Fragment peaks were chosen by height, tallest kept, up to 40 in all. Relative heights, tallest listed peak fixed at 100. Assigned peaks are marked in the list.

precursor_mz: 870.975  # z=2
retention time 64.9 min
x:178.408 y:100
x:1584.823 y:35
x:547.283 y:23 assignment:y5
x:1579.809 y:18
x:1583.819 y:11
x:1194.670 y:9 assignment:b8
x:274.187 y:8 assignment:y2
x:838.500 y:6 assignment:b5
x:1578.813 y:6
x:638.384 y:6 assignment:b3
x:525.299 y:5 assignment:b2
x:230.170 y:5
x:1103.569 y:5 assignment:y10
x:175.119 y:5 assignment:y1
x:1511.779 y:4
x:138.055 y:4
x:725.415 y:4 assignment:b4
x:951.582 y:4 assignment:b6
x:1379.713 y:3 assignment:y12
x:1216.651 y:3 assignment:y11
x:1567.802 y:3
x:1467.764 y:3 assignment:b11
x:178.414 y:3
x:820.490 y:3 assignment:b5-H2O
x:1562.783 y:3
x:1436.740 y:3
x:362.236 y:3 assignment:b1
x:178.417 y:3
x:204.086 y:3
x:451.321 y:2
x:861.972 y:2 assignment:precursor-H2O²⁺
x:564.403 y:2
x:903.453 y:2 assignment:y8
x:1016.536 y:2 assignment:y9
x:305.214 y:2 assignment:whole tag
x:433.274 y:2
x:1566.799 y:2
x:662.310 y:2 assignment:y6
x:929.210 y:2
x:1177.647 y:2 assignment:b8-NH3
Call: (tmtpro)-GYLSLLQDSGEVR, 0.99
PTMs: a TMTpro tag on the N-terminus
Molecular formula: C70[13C]7H126N18[15N]2O25
Calculated monoisotopic mass: 1739.9379 Da
Explained intensity: 33%
Cleavages seen: 10 of 12
Protein match: Eukaryotic translation initiation factor 5A-1 (EIF5A, P63241)
Species: Homo sapiens
Precursor neutral mass: 1739.935 Da
Peptide ends: one end was not made by the enzyme
Order taken from the database: S9-E11

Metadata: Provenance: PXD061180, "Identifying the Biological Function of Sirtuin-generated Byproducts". Sample origin: Homo sapiens. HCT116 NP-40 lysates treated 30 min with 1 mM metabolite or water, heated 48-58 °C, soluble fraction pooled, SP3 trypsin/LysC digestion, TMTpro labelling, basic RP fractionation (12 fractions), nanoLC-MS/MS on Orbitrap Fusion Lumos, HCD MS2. Sample conditions: strain: HCT116; material: cell lysate; extract: soluble fraction after 48-58 °C heat gradient; multiplexed treatments: water control, O-acetyl-ADP-ribose, ADP-ribose, nicotinamide, NAD, AMP (1 mM each). For digestion, trypsin was used. The instrument was Orbitrap Fusion Lumos, and the fragmentation method was HCD.